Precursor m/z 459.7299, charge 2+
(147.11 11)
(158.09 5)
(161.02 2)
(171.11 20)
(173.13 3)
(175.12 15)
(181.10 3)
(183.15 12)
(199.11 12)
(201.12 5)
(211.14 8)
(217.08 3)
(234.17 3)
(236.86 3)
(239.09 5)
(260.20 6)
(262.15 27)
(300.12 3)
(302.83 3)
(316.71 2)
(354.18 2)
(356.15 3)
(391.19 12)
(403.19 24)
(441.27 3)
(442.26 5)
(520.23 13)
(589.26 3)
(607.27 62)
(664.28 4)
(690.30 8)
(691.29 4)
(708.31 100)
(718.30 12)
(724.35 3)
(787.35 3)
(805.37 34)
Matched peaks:
158.09 y1-NH3
171.11 int(PT-CO)
175.12 y1
181.10 int(PT-H2O)
183.15 a2
199.11 int(PT)
211.14 b2
217.08 int(SE)
262.15 y2
391.19 y3
403.19 y7^2
520.23 y4
589.26 y5-H2O
607.27 y5
690.30 y6-H2O
691.29 y6-NH3
708.31 y6
787.35 y7-H2O
805.37 y7
Candidate: LPTSEESR
Match probability: 99%
Modifications: none; Molecular formula: C37H63N11O16; Error: -0.2 ppm; Explained intensity: 82%; From protein: Zinc finger protein 609 (ZNF609, O15014); Residues: 1193-1200; Order taken from the database: none

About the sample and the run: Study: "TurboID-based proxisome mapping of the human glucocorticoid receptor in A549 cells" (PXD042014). The material is from Homo sapiens. Sample details: strain: A549; material: cells; extract: streptavidin pull-down of biotinylated proteins. The protease used was trypsin. Peptides were fragmented with HCD and the spectra were recorded on Q Exactive HF.